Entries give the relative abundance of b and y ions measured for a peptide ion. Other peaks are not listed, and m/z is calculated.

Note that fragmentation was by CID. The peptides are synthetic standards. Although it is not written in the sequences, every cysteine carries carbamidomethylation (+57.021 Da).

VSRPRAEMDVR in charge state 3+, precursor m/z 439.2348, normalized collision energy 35
175.12=110 (y1)
187.11=10 (b2)
274.19=520 (y2)
298.68=50 (b5²⁺)
325.15=30 (y5²⁺)
334.20=30 (b6²⁺)
343.21=50 (b3)
360.67=90 (y6²⁺)
389.21=40 (y3)
398.72=60 (b7²⁺)
464.25=30 (b8²⁺)
487.25=110 (y8²⁺)
520.25=70 (y4)
521.76=1000 (b9²⁺)
565.30=30 (y9²⁺)
571.29=90 (b10²⁺)
608.81=40 (y10²⁺)
649.30=20 (y5)
720.33=20 (y6)

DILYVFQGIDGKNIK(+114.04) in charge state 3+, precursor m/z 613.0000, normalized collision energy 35
229.12=80 (b2)
261.16=20 (y1)
342.20=50 (b3)
479.77=20 (y8²⁺)
505.27=30 (b4)
543.80=10 (y9²⁺)
604.33=30 (b5)
666.87=120 (y11²⁺)
748.40=250 (y12²⁺)
788.43=30 (y6)
804.94=1000 (y13²⁺)

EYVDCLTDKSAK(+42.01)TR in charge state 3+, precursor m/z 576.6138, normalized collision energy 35
259.16=30 (y4²⁺)
276.17=80 (y2)
293.11=20 (b2)
302.67=20 (y5²⁺)
366.72=20 (y6²⁺)
424.24=60 (y7²⁺)
446.27=390 (y3)
474.76=210 (y8²⁺)
517.31=200 (y4)
531.30=160 (y9²⁺)
562.75=30 (b9²⁺)
604.34=100 (y5)
606.27=10 (b10²⁺)
611.32=200 (y10²⁺)
668.83=1000 (y11²⁺)
718.36=310 (y12²⁺)
726.84=10 (b12²⁺)

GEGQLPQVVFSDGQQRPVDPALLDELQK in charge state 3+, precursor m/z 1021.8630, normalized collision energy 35
485.24=286 (b5)
809.42=286 (b8)
908.48=286 (b9)
961.50=143 (y17²⁺)
1005.02=143 (y18²⁺)
1026.58=1000 (y9)
1177.62=428 (y21²⁺)
1241.65=143 (y22²⁺)
1337.73=143 (y12)
1338.67=143 (b25²⁺)
1346.72=857 (y24²⁺)